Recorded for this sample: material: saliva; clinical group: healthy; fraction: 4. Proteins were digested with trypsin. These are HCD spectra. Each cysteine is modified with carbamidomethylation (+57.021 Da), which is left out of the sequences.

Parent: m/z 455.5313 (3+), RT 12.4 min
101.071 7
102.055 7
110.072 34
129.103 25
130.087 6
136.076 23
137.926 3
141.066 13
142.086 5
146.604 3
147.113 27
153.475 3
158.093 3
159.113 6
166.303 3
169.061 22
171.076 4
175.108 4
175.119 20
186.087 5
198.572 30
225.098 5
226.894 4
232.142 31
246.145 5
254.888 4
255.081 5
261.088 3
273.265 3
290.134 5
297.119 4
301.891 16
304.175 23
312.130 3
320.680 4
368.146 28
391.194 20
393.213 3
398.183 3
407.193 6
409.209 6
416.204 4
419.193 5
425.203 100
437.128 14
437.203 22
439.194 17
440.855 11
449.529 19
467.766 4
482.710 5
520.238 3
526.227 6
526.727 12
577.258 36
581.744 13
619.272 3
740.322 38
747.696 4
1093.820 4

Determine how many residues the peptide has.
It has 12 residues.

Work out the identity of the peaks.
m/z 101.07: a1
m/z 110.07: immonium H
m/z 136.08: immonium Y
m/z 158.09: a2
m/z 169.06: b2-NH3
m/z 175.12: y1
m/z 186.09: b2
m/z 297.12: b3-NH3
m/z 312.13: int(SSH)
m/z 391.19: y3
m/z 439.19: y7^2+
m/z 449.53: precursor-H2O^3+
m/z 482.71: y8^2+
m/z 520.24: y4
m/z 526.23: y9^2+
m/z 577.26: y5
m/z 581.74: y10-NH3^2+
m/z 740.32: y6

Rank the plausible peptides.
QGQSSHYGQ[Deamidated]TDR, probability 99%

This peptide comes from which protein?
Repetin (RPTN, Q6XPR3), residues 289 to 300.

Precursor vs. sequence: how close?
Error -2.3 ppm vs. calculated m/z 455.5324.